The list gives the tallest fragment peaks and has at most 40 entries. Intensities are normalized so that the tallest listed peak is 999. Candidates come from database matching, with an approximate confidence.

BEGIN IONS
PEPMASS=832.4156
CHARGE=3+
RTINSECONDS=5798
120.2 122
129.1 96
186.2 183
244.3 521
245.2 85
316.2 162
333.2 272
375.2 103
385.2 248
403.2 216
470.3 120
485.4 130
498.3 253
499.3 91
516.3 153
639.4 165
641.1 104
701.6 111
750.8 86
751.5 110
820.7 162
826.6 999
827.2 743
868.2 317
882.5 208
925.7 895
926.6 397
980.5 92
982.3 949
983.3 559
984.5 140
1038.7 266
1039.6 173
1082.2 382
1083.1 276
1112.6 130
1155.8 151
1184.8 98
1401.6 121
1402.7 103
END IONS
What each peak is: 120.2: F immonium, 129.1: y1-H2O, 186.2: b2, 244.3: y2, 316.2: b3-NH3, 333.2: b3, 403.2: b4-NH3, 485.4: y4, 498.3: b9^2, 516.3: b5-NH3, 639.4: y6-H2O, 641.1: y11-H2O^2, 701.6: y12^2, 750.8: y13^2, 826.6: precursor-H2O^3, 868.2: y15^2, 882.5: y8, 925.7: y16^2, 982.3: y17^2, 1038.7: y18^2, 1082.2: y19^2, 1112.6: y10, 1155.8: y20^2, 1401.6: y12, 1402.7: y12+i
Proposed peptide: QGFSLIDSFVCWETPKGDQLPK
Estimated probability: 99%
Lower-ranked matches: none
PTMs: none | Calculated monoisotopic mass: 2494.2202 Da | Precursor mass error: +1.9 ppm | Matched intensity: 68% | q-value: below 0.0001 | Organism: Mus musculus | Order not fixed by the main ion series: Q1-G2, S8-F9, C11-W12, E13-T14, P15-D18, Q19-L20, P21-K22

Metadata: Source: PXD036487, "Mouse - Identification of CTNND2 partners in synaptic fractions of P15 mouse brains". The origin of the sample is Mus musculus. Experimental condition: strain: Swiss; material: brain synaptic membrane fraction; time: postnatal day 15. Peptides were produced with trypsin as the protease. Measured on Orbitrap Fusion (HCD). Low-resolution MS/MS; allow 0.5 m/z on fragment masses.